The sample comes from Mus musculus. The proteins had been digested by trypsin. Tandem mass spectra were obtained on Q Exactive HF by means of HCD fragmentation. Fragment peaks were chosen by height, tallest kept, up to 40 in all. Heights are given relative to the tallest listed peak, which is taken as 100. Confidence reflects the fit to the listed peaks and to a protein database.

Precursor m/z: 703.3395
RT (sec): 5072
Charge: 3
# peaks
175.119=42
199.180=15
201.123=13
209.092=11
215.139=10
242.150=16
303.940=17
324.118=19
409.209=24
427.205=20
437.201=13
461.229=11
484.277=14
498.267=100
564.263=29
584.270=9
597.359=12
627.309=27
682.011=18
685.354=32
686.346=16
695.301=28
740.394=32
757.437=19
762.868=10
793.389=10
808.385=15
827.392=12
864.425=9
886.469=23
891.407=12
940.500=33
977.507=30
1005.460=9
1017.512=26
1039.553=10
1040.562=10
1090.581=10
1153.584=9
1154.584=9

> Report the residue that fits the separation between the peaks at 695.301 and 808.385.
Taking the difference yields 113.084, in agreement with leucine or isoleucine (L/I), residue mass 113.084.

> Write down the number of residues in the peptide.
17 residues.

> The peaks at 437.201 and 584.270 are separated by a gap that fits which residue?
Measured gap 147.069 versus residue mass 147.068: a match to phenylalanine (F).

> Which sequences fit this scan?
[-17.0265]-QPDLFKDIVNM[+15.9949]LMHHDR, secure

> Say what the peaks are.
175.119 [y1], 209.092 [b2], 324.118 [b3], 409.209 [a4], 427.205 [y3], 437.201 [b4], 564.263 [y4], 584.270 [b5], 682.011 [parent-CH4SO 3+], 695.301 [y5], 762.868 [y12 2+], 808.385 [y6], 827.392 [b7], 1005.460 [y8-CH4SO], 1039.553 [b9], 1153.584 [b10], 1154.584 [b10 M+1]
Likely co-fragmented peptide: LLQEILENSESLLEPPER, 3+, precursor 703.71. Ions: 484.277 [b4], 498.267 [y4], 597.359 [b5], 627.309 [y5], 740.394 [y6], 1040.562 [b9]